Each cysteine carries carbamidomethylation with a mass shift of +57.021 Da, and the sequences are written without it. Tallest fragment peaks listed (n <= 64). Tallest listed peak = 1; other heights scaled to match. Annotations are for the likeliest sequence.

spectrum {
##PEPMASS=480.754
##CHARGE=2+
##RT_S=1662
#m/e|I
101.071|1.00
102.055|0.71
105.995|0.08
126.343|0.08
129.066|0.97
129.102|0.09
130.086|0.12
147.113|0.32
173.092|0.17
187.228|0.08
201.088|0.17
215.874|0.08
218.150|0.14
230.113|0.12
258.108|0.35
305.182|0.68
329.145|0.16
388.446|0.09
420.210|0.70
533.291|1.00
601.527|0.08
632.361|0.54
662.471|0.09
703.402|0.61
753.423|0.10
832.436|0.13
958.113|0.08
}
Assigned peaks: 147.113 (y1 +K) | 218.150 (y2 +A) | 305.182 (y3 +S) | 420.210 (y4 +D) | 533.291 (y5 +I) | 632.361 (y6 +V) | 703.402 (y7 +A) | 832.436 (y8 +E) | 129.066 (b2 +GA) | 258.108 (b3 +E) | 329.145 (b4 +A) | 129.102 (y1-H2O) | 130.086 (y1-NH3) | 101.071 (a2) | 230.113 (a3) | 173.092 (int AE-CO) | 201.088 (int AE) | 102.055 (Imm-E)
Shortlist:
#1 GAEAVIDSAK, 99%
Modifications: none; Calculated monoisotopic mass: 959.4924 Da; Cleavages seen: 8 of 9; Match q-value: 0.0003; Protein: DUF1541 domain-containing protein (BKP66_15365, A0AAP7N615); Taxon: Bacillus amyloliquefaciens; Neutral mass: 959.493 Da; Order taken from the database: G1-A2

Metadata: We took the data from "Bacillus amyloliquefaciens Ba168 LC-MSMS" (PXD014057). The sample material stems from Bacillus amyloliquefaciens. Proteins were cut into peptides with trypsin. Run on Q Exactive.